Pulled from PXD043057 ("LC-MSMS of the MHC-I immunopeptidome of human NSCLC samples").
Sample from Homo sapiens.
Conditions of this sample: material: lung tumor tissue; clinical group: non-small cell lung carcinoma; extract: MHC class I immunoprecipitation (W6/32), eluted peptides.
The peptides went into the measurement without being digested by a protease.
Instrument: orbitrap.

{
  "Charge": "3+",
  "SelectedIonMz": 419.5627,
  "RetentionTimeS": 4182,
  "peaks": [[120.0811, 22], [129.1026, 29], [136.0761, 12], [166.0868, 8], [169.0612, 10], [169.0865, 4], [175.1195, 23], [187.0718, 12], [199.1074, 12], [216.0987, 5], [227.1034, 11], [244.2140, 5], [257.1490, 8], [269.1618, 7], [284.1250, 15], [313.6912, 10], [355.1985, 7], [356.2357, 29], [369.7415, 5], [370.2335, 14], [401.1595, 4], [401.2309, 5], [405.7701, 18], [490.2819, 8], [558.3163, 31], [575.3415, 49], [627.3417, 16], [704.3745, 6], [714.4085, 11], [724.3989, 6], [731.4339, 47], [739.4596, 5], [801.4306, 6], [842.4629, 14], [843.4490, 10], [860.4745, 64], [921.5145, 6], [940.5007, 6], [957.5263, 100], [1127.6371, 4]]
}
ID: EGLPEGVPFRR
Probability correct: 0.99
Monoisotopic mass: 1255.6673 Da
Precursor mass error: -0.8 ppm
Matched intensity: 67%
Bonds covered: 7 of 10
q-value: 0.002
Organism: Homo sapiens
Neutral mass: 1255.666 Da
Annotated peaks: {"y1+": 175.12, "y4+": 575.34, "y6+": 731.43, "y7+": 860.47, "y8+": 957.53, "y10+": 1127.64, "b2+": 187.07, "y4-NH3+": 558.32, "y6-NH3+": 714.41, "y7-H2O+": 842.46, "y7-NH3+": 843.45, "y8-NH3+": 940.50, "b2-H2O+": 169.06, "PE-CO internal": 199.11, "PE internal": 227.10, "PEG internal": 284.13, "PFR internal": 401.23, "F immonium": 120.08}